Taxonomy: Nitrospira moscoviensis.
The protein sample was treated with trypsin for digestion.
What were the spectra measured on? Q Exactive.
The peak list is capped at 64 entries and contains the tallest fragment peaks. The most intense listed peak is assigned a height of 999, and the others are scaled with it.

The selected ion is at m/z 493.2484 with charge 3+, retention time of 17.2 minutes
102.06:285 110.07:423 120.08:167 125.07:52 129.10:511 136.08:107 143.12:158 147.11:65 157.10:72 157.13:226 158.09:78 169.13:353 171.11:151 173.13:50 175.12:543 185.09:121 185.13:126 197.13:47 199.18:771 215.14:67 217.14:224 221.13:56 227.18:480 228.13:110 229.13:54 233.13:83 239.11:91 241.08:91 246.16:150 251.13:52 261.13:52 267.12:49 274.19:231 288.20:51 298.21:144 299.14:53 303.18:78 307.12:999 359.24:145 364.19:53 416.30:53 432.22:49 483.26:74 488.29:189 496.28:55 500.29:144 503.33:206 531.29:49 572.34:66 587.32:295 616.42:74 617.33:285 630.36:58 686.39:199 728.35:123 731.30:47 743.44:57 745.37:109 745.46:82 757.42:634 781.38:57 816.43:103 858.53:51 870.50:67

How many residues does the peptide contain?
Residues: 14.

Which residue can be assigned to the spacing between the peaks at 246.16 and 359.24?
The residue mass of leucine or isoleucine (L/I) is 113.08, which matches the gap of 113.08.

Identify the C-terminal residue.
Arginine (R).

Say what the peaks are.
y1 +R at 175.12; y2 +A at 246.16; y3 +I at 359.24; y4 +E at 488.29; y5 +E at 617.33; y7 +AQ at 816.43; y1-17 at 158.09; y2-17 at 229.13; y6-17 at 728.35; y6-18^2+ at 364.19; a2 at 217.14; Imm-E at 102.06

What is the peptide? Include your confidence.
{"LMGGTTTAQEEIAR": "99%"}

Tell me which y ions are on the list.
y1, y2, y3, y4, y5 and y7.